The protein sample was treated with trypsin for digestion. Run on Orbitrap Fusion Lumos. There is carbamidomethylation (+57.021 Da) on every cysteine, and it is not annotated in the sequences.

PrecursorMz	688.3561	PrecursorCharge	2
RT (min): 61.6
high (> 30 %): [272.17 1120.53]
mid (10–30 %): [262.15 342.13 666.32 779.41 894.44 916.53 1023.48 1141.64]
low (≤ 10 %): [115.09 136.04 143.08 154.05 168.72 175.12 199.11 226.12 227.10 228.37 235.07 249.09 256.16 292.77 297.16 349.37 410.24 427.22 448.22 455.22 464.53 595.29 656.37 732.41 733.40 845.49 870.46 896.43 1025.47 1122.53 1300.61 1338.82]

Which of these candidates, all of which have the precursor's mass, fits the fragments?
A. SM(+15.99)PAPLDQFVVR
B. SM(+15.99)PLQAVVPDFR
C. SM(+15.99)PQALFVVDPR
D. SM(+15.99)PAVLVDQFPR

SM(+15.99)PQALFVVDPR, candidate C.

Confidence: very strong, 99%
Peak assignments: 175.12 [y1] | 235.07 [b2] | 272.17 [y2] | 297.16 [PQA internal] | 410.24 [PQAL internal] | 845.49 [y7] | 916.53 [y8] | 1141.64 [y10]